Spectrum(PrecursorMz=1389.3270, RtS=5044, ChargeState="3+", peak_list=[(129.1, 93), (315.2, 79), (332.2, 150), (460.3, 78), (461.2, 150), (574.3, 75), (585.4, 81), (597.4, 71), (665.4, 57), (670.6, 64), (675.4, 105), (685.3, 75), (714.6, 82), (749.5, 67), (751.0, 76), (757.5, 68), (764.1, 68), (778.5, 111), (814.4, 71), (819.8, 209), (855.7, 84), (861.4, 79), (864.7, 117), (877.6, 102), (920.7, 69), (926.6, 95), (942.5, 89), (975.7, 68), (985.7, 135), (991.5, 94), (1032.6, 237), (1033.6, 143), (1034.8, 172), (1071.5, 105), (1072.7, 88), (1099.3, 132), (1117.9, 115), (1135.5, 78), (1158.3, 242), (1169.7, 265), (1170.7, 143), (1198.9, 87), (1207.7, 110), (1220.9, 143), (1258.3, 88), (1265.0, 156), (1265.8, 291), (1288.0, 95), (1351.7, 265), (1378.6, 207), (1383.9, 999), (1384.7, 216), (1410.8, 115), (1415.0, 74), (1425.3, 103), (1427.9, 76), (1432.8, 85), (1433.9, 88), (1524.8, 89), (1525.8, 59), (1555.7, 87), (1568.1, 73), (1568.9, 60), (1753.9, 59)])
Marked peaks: y3 +NAK 332.2, y4 +E 461.2, y5 +L 574.3, y6 +T 675.4, y7 +W 861.4, y8 +N 975.7, y9 +G 1032.6, y10 +H 1169.7, y10 2+ 585.4, y12 2+ +GL 670.6, y13 +A 1410.8, y14 +N 1524.8, y15 2+ +L 819.8, y17 2+ +VD 926.6, y20 2+ +SEE 1099.3, b5 685.3, b7 +KE 942.5, b8 +E 1071.5, b11 +QEV 1427.9, b11 2+ 714.6, b12 +Q 1555.7, b12 2+ 778.5, b14 2+ +AT 864.7, b16 2+ +LE 985.7, b19 2+ +SEE 1158.3, b20 2+ +V 1207.7, b21 2+ +D 1265.0, b23 2+ +LN 1378.6, b27 2+ 1568.1, y1-H2O 129.1, y3-NH3 315.2, b25-H2O 2+ 1433.9, y9 isotope 1033.6, b8 isotope 1072.7, y10 isotope 1170.7, y14 isotope 1525.8
Shortlist:
* DYYSRKEEQEVQATLESEEVDLNAGLHGNWTLENAK, 99%
PTMs: none
Chemical formula: C179H273N49O66
Calculated mass: 4164.9512 Da
Mass error: +1.9 ppm
Explained intensity: 53%
Backbone bonds with an ion: 21 of 35
Protein's organism: Homo sapiens
Measured neutral mass: 4164.959 Da
Stretches of unproven order: D1-R5, K6-E7, Q9-V11, A13-T14, L15-E16, S17-E19, G25-L26, N34-K36

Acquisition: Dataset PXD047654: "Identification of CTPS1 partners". Sample organism: Homo sapiens. Recorded for this sample: strain: HEK293T; material: cells; extract: GFP-Trap immunoprecipitate, on-bead tryptic digest. enzyme=trypsin. The fragmentation method was HCD, and the measurements were made on Orbitrap Fusion. Low-resolution MS/MS; allow 0.5 m/z on fragment masses.